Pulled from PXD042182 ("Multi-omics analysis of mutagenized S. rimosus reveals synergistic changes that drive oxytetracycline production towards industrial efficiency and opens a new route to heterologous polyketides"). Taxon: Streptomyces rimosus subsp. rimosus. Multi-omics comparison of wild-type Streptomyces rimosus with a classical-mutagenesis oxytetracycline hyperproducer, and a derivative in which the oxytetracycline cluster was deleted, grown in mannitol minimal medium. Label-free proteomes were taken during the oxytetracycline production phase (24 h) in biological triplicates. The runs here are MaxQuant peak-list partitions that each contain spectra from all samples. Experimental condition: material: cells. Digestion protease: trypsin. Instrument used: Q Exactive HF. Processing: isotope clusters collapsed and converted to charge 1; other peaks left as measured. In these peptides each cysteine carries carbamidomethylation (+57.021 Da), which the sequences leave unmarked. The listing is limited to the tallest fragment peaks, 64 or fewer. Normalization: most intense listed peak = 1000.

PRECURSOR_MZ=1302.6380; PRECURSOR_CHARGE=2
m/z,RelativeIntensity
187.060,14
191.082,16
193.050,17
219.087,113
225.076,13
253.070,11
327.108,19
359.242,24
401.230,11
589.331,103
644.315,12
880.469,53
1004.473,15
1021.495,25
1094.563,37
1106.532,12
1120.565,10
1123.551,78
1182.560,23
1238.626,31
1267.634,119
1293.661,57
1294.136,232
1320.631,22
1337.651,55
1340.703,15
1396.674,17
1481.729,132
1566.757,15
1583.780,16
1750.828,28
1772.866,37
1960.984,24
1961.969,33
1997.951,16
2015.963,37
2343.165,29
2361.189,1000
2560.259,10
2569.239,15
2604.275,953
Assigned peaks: 359.24 is y(3) | 589.33 is y(5) | 1021.50 is y(9) | 1120.57 is y(10) | 1267.63 is y(11) | 1481.73 is y(13) | 1750.83 is y(16) | 1960.98 is y(18) | 2361.19 is y(21) | 644.32 is b(5) | 1123.55 is b(10) | 1337.65 is b(12) | 1583.78 is b(14) | 2015.96 is b(18) | 1004.47 is y(9)-17 | 2343.17 is y(21)-18 | 1106.53 is b(10)-17 | 1320.63 is b(12)-17 | 1566.76 is b(14)-17 | 1997.95 is b(18)-18 | 1294.14 is precursor-17(2+) | 2604.28 is precursor | 401.23 is internal-PFR
Assignment: QDPFRPLPGDVDFVPYGDTEALR [highly likely, 90%]
Mods: none; Calculated mass: 2603.2656 Da; Share of listed intensity explained: 85%; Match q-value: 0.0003; Measured neutral mass: 2603.261 Da